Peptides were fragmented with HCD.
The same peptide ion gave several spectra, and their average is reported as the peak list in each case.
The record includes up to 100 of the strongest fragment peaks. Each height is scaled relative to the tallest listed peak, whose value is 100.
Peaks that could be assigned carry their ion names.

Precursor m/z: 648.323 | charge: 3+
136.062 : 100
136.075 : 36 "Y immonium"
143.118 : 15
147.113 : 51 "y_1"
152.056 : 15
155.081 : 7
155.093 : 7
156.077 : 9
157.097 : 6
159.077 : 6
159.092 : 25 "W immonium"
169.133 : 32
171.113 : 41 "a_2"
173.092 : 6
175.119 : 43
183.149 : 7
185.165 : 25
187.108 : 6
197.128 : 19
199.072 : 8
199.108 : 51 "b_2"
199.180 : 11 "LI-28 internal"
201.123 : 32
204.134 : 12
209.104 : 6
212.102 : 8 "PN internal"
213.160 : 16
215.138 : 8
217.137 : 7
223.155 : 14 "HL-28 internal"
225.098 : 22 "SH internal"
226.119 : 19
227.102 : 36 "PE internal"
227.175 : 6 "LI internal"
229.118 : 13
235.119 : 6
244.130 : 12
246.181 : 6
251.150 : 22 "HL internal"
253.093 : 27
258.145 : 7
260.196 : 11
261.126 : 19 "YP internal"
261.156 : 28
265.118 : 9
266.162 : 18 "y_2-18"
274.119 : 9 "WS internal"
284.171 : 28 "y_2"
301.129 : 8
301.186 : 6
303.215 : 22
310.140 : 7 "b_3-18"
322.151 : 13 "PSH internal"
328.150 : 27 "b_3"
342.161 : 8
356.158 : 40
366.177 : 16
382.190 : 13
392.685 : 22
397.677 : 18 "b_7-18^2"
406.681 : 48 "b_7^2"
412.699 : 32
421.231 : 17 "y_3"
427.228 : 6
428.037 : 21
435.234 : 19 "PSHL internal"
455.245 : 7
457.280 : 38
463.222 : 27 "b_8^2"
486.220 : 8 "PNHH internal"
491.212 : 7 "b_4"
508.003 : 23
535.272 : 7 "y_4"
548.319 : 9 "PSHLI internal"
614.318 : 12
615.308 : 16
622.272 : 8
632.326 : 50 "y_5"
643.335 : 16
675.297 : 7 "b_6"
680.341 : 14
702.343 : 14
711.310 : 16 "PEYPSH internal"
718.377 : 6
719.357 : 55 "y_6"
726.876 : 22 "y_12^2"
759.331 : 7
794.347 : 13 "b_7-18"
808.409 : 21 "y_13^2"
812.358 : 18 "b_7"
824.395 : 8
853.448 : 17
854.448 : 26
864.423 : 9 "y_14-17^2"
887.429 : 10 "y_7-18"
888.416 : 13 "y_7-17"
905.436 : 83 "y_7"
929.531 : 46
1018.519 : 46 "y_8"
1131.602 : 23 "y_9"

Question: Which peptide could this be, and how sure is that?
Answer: TPEYPSHLIWSPNHHK - near certain